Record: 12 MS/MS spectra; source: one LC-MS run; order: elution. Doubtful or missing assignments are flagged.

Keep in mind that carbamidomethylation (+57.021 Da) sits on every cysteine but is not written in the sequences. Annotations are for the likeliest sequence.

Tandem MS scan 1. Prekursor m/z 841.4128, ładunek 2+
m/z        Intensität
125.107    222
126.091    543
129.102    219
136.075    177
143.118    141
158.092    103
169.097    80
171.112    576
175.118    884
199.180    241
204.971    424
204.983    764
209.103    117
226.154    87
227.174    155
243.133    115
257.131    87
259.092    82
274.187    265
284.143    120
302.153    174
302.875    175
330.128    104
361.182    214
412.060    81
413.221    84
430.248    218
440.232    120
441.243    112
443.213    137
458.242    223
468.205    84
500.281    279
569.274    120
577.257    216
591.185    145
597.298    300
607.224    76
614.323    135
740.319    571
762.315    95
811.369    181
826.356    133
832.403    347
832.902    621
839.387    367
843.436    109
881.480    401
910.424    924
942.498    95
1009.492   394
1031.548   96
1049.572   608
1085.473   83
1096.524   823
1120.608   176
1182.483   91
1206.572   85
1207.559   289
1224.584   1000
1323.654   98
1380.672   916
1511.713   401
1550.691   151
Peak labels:
m/z 1224.584: y11
m/z 910.424: y8
m/z 1380.672: y13
m/z 175.118: y1
m/z 1096.524: y10
m/z 832.902: precursor-NH3(2+)
m/z 171.112: b1
m/z 740.319: y6
m/z 1511.713: y14
m/z 1009.492: y9
m/z 839.387: y7
m/z 832.403: precursor-H2O(2+)
m/z 1207.559: y11-NH3
m/z 458.242: b4
m/z 430.248: a4
m/z 577.257: y5
m/z 361.182: y3
m/z 136.075: imm Y
m/z 302.153: b2
m/z 143.118: a1
m/z 284.143: b2-H2O
m/z 569.274: b5-NH3
m/z 440.232: b4-H2O
m/z 843.436: b8
m/z 158.092: y1-NH3
m/z 1323.654: y12
m/z 942.498: b9
m/z 1206.572: y11-H2O
m/z 413.221: b8-H2O(2+)
Candidates:
- [Acetyl]-KMGVQSVAVYSEADR - probable, 90%
Intensity explained: 60%
Order taken from the database: S11-E12, A13-D14

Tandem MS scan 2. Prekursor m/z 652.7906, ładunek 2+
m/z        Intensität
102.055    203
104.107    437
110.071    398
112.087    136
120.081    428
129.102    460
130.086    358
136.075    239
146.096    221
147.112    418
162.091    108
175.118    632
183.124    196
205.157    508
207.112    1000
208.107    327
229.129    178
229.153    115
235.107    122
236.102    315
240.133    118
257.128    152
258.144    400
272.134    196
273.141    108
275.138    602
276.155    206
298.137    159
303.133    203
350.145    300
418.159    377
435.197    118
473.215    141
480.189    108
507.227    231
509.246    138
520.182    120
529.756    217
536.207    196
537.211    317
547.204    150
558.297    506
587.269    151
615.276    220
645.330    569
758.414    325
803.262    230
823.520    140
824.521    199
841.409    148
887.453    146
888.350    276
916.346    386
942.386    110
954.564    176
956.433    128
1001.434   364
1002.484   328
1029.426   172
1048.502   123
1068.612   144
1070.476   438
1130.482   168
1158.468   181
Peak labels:
m/z 207.112: a2
m/z 129.102: y1-H2O
m/z 1070.476: y9
m/z 120.081: imm F
m/z 147.112: y1
m/z 258.144: y2-H2O
m/z 916.346: b8
m/z 1001.434: a9
m/z 130.086: y1-NH3
m/z 888.350: a8
m/z 803.262: b7
m/z 276.155: y2
m/z 102.055: imm E
m/z 1158.468: b10
m/z 1029.426: b9
m/z 1130.482: a10
m/z 956.433: y8
m/z 235.107: b2
Candidates:
- SFNDDAMLIEK + a sodium ion in place of a proton (+21.982 Da) (site open) - probable, 90%

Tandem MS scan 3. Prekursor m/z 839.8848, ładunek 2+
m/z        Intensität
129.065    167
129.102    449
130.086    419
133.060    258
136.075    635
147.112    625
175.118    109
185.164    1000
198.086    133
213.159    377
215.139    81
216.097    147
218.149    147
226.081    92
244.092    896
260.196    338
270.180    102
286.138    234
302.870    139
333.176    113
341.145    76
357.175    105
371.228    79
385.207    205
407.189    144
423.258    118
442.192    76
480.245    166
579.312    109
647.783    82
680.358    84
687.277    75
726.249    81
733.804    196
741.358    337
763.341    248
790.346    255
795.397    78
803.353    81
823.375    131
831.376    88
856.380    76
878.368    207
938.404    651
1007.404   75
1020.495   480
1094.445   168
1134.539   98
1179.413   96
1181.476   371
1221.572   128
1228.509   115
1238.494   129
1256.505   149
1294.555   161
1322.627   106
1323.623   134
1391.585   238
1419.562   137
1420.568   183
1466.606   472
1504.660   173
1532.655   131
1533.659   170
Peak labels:
m/z 185.164: a2
m/z 938.404: b9
m/z 136.075: imm Y
m/z 147.112: y1
m/z 1466.606: y13
m/z 129.102: y1-H2O
m/z 130.086: y1-NH3
m/z 213.159: b2
m/z 1181.476: y10
m/z 260.196: y2
m/z 741.358: y6
m/z 790.346: y14(2+)
m/z 286.138: LGD internal
m/z 385.207: b4
m/z 733.804: y13(2+)
m/z 1420.568: b13+i
m/z 1504.660: a14
m/z 1533.659: b14+i
m/z 1094.445: y9
m/z 1294.555: y11
m/z 1256.505: b12
m/z 1419.562: b13
m/z 823.375: b8
m/z 1532.655: b14
m/z 1238.494: b12-H2O
m/z 423.258: y3
m/z 1228.509: a12
m/z 270.180: b3
m/z 831.376: precursor-NH3(2+)
m/z 647.783: y11(2+)
m/z 856.380: y7
m/z 1007.404: y8
Candidates:
- VLGDLSSEDGCTYLK and a sodium ion in place of a proton (+21.982 Da), position not fixed by the fragments - probable, 90%

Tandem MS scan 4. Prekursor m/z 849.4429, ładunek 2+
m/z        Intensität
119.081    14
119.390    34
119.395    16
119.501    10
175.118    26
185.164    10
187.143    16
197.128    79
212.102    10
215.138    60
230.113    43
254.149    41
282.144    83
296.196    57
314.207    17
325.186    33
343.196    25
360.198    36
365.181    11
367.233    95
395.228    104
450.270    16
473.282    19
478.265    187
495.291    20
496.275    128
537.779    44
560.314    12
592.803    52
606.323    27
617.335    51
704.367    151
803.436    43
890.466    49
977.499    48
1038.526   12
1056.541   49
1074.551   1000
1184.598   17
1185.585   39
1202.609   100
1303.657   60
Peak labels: no assignments
Candidates: no reliable match

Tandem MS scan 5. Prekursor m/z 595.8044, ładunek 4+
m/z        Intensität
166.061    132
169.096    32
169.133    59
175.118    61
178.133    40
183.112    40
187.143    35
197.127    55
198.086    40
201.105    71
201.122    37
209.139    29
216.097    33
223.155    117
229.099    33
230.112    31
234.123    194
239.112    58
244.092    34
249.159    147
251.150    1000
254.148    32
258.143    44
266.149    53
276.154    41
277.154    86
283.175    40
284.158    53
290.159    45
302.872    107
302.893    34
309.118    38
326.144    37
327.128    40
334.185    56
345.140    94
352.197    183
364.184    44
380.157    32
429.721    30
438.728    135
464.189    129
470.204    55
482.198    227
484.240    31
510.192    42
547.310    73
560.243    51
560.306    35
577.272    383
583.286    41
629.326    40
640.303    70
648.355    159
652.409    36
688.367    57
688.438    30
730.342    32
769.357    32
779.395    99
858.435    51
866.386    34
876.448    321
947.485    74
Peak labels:
m/z 876.448: y8
m/z 648.355: y6
m/z 249.159: a2
m/z 438.728: y8(2+)
m/z 779.395: y7
m/z 345.140: SAEG internal
m/z 277.154: b2
m/z 947.485: y9
m/z 547.310: y5
m/z 284.158: SPV internal
m/z 266.149: SPV-H2O internal
m/z 858.435: y8-H2O
m/z 258.143: y2-H2O
m/z 364.184: b3
m/z 276.154: y2
m/z 629.326: b6-H2O
m/z 198.086: GGT-H2O internal
m/z 560.306: b5
m/z 216.097: GGT internal
m/z 484.240: PVSAE internal
m/z 429.721: y8-H2O(2+)
Candidates:
- YLSPVSAEGAQGGTIAPMTGTIEK at M+2 - probable, 90%
Intensity explained: 30%
Order taken from the database: Y1-L2, P4-V5, S6-I15, G20-I22, E23-K24

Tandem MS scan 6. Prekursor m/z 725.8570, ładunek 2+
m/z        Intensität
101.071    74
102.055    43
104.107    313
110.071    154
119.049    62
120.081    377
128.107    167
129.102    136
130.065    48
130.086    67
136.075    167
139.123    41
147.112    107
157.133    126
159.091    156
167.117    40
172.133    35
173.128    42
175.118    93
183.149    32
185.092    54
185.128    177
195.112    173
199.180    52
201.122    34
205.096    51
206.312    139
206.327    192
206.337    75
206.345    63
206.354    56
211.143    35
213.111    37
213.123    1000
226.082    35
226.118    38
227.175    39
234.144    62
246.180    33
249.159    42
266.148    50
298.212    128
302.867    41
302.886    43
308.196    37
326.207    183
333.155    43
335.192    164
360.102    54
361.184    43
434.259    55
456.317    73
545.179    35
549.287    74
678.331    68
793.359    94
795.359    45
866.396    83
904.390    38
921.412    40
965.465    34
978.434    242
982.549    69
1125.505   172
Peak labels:
m/z 213.123: b2
m/z 120.081: imm F
m/z 978.434: y9
m/z 326.207: b3
m/z 185.128: a2
m/z 195.112: b2-H2O
m/z 1125.505: y10
m/z 128.107: a1
m/z 335.192: y3
m/z 129.102: y1-H2O
m/z 298.212: a3
m/z 147.112: y1
m/z 793.359: y7
m/z 101.071: imm Q
m/z 549.287: y5
m/z 678.331: y6
m/z 130.086: y1-NH3
m/z 234.144: y2
m/z 434.259: y4
m/z 360.102: DED internal
m/z 205.096: FG internal
m/z 102.055: imm E
m/z 333.155: FGQ internal
m/z 173.128: VT-CO internal
m/z 921.412: y8
m/z 904.390: y8-NH3
m/z 308.196: b3-H2O
m/z 201.122: VT internal
Candidates:
- [Acetyl]-IGIFGQDEDVTSK - probable, 85%
Intensity explained: 59%
Order taken from the database: I1-G2

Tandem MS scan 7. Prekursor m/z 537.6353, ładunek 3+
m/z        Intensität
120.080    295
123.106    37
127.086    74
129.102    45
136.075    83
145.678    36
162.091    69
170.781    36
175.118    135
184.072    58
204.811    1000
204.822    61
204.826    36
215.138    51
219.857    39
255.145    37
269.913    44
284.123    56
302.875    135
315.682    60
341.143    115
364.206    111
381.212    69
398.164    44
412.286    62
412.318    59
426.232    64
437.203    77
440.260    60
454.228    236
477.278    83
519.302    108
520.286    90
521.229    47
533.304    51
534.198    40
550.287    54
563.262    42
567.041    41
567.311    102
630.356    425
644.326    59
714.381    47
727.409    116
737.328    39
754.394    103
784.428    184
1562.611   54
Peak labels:
m/z 630.356: y6
m/z 120.080: imm F
m/z 454.228: b4
m/z 784.428: y8
m/z 175.118: y1
m/z 727.409: y7
m/z 341.143: b3
m/z 364.206: y7(2+)
m/z 567.311: b5
m/z 437.203: b4-NH3
m/z 127.086: a1
m/z 426.232: a4
m/z 315.682: y6(2+)
m/z 284.123: b2
m/z 550.287: b5-NH3
m/z 533.304: y5
m/z 714.381: b6
Candidates:
- [Delta:H(2)C(2)]-QEGIIFIGPPSSAIR - probable, 90%
Intensity explained: 44%
Order taken from the database: Q1-E2, S11-I14

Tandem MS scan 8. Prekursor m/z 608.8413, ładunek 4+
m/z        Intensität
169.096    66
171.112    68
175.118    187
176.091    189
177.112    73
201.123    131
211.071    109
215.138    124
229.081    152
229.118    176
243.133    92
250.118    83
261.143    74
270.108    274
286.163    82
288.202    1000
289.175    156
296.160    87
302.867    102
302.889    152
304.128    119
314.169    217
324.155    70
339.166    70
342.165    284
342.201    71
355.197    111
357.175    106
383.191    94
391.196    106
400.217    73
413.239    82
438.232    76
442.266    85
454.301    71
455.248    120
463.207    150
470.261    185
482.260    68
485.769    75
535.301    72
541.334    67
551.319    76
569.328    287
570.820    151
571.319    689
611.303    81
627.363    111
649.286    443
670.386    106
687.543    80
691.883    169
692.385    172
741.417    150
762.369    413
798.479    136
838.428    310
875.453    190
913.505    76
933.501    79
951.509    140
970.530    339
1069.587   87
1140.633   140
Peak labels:
m/z 288.202: y2
m/z 571.319: y5
m/z 970.530: y9
m/z 838.428: b8
m/z 569.328: b5
m/z 270.108: PGD internal
m/z 314.169: EIA internal
m/z 175.118: y1
m/z 470.261: b4
m/z 229.118: DI internal
m/z 692.385: y13(2+)+i
m/z 691.883: y13(2+)
m/z 570.820: y11(2+)
m/z 741.417: y14(2+)
m/z 1140.633: y11
m/z 951.509: b9
m/z 798.479: y7
m/z 201.123: DI-CO internal
m/z 215.138: EI-CO internal
m/z 627.363: y12(2+)
m/z 670.386: y6
m/z 357.175: b3
m/z 383.191: PGDI internal
m/z 243.133: EI internal
m/z 1069.587: y10
m/z 296.160: EIA-H2O internal
m/z 442.266: a4
m/z 286.163: y5(2+)
m/z 413.239: VEIA internal
m/z 611.303: PGDIVE internal
m/z 933.501: b9-H2O
m/z 913.505: y8
m/z 551.319: b5-H2O
m/z 485.769: y9(2+)
m/z 400.217: VGDK internal
m/z 535.301: y10(2+)
m/z 342.201: IVE internal
m/z 339.166: b3-H2O
m/z 482.260: PGDIV internal
m/z 171.112: AV internal
m/z 541.334: a5
m/z 169.096: PA internal
Candidates:
- [Acetyl]-AKDIVPGDIVEIAVGDKVPADIR - favoured, 80%

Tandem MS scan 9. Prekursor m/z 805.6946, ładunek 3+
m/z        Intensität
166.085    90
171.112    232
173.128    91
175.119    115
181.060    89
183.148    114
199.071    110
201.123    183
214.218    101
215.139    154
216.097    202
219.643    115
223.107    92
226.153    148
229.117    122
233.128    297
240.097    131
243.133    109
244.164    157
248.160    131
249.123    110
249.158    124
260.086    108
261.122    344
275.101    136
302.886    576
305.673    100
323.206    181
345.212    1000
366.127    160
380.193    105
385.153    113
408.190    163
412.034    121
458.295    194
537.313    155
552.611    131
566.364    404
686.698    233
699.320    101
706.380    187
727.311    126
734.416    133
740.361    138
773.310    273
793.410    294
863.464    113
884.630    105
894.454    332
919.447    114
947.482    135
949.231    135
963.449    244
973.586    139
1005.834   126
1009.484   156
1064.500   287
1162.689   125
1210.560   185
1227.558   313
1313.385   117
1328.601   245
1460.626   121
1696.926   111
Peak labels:
m/z 345.212: y3
m/z 894.454: y8
m/z 793.410: y7
m/z 773.310: PYFSYD internal
m/z 458.295: y4
m/z 706.380: y6
m/z 1210.560: y12
m/z 408.190: FPY internal
m/z 366.127: SYD internal
m/z 1009.484: y9
m/z 248.160: y2
m/z 727.311: b6
m/z 260.086: SGD internal
m/z 699.320: y19(3+)
Candidates:
- N[Deamidated]GFPYFSYDLGSGDTSTM[Oxidation]IPTK - probable, 90%
Intensity explained: 29%
Order taken from the database: N1-F3, P4-F6, S7-L10, G11-G13, T17-M18, T21-K22

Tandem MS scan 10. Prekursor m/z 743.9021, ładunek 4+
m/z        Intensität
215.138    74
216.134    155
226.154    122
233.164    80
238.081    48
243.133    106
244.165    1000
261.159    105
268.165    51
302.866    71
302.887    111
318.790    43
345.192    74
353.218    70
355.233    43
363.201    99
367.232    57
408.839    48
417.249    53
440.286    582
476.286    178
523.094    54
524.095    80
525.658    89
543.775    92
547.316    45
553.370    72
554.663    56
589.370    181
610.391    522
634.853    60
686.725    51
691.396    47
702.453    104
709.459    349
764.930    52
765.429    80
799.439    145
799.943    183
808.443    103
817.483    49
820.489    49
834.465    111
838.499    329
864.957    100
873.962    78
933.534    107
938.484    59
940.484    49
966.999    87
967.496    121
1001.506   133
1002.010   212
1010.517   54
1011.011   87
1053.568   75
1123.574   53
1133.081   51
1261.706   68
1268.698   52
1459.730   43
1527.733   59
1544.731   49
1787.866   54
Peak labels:
m/z 244.165: y2
m/z 440.286: y4
m/z 610.391: y6
m/z 709.459: y7
m/z 838.499: y8
m/z 1002.010: b18-H2O(2+)+i
m/z 799.943: b14-H2O(2+)+i
m/z 589.370: b5
m/z 476.286: b4
m/z 216.134: b2
m/z 799.439: b14-H2O(2+)
m/z 1001.506: b18-H2O(2+)
m/z 226.154: y2-H2O
m/z 967.496: b17(2+)+i
m/z 243.133: IE internal
m/z 261.159: FI internal
m/z 702.453: b6
m/z 808.443: b14(2+)
m/z 864.957: b15-H2O(2+)
m/z 363.201: b3
m/z 966.999: b17(2+)
m/z 1011.011: b18(2+)+i
m/z 233.164: FI-CO internal
m/z 765.429: b13(2+)+i
m/z 873.962: b15(2+)
m/z 215.138: IE-CO internal
m/z 345.192: b3-H2O
m/z 553.370: y5
m/z 634.853: b11(2+)
m/z 938.484: b16(2+)
m/z 367.232: VGIP internal
m/z 1010.517: b18(2+)
m/z 764.930: b13(2+)
m/z 1268.698: b11
m/z 268.165: GIP internal
m/z 820.489: y8-H2O
m/z 817.483: b7
m/z 691.396: b12(2+)
m/z 355.233: y7(2+)
Candidates:
- SKFILLDNTVHLFSMEGSIEVGIPVPK at M+2 - secure, 99%
Intensity explained: 79%
Order taken from the database: S1-K2, N8-H11, P24-V25, P26-K27

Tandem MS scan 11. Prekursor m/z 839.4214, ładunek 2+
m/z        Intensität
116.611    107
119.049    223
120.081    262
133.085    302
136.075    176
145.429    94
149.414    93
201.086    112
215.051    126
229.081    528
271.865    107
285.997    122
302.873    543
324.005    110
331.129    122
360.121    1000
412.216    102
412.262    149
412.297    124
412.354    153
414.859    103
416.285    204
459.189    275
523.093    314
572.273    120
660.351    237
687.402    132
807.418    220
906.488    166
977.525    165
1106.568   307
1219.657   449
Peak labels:
m/z 360.121: b3
m/z 229.081: b2
m/z 1219.657: y11
m/z 1106.568: y10
m/z 459.189: b4
m/z 120.081: imm F
m/z 660.351: y6
m/z 807.418: y7
m/z 416.285: y4
m/z 906.488: y8
m/z 977.525: y9
m/z 572.273: b5
m/z 201.086: a2
Candidates:
- [Acetyl]-ADMVIEAVFEDLGVK - probable, 85%
Intensity explained: 56%
Order taken from the database: A1-D2, E10-D11, L12-K15

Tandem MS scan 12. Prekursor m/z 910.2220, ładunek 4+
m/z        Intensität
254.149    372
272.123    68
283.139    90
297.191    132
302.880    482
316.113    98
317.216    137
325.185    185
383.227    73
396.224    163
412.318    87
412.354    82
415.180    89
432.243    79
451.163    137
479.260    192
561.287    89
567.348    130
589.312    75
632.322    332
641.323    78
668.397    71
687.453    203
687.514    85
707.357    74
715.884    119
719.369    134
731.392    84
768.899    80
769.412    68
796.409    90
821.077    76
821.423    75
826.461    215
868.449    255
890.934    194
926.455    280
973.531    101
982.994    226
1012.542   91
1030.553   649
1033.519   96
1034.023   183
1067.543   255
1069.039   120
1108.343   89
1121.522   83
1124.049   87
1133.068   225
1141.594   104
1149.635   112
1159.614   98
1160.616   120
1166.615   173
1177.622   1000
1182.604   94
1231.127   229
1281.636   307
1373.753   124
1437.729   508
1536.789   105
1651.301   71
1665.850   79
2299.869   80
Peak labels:
m/z 1177.622: b11
m/z 1030.553: b10
m/z 1437.729: y14
m/z 254.149: PVG internal
m/z 632.322: y6
m/z 1281.636: y12
m/z 926.455: y18(2+)
m/z 1067.543: y10
m/z 868.449: y8
m/z 1231.127: y25(2+)
m/z 982.994: y19(2+)
m/z 1133.068: y23(2+)
m/z 826.461: b8
m/z 890.934: y17(2+)
m/z 325.185: PVGA internal
m/z 1034.023: y20(2+)+i
m/z 1166.615: y11
m/z 396.224: PVGAA internal
m/z 317.216: y3
m/z 719.369: y14(2+)
m/z 567.348: b5
m/z 1373.753: b13
m/z 1069.039: y21(2+)
m/z 1160.616: b11-H2O+i
m/z 715.884: b14(2+)
m/z 1536.789: y15
m/z 973.531: b9
m/z 1159.614: b11-H2O
m/z 316.113: ADE internal
m/z 1033.519: y20(2+)
m/z 1182.604: y24(2+)
m/z 1012.542: b10-H2O
m/z 561.287: y5
m/z 415.180: ADEV internal
m/z 731.392: y7
m/z 768.899: y15(2+)
m/z 1665.850: y16
m/z 432.243: y4
m/z 641.323: y12(2+)
m/z 589.312: b11(2+)
m/z 383.227: b3
m/z 668.397: b6
m/z 272.123: GVD internal
Candidates:
- [Delta:H(2)C(2)]-KLDALTTGFGFPVGAATLADEVGVDVAQHVAEDLGK - favoured, 75%

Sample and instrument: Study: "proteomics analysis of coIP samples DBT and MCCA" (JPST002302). The sample was sourced from Mus musculus. Conditions of this sample: treatment: anti-MCCA antibody pull-down. Proteolysis: trypsin. Measured on Q Exactive (HCD).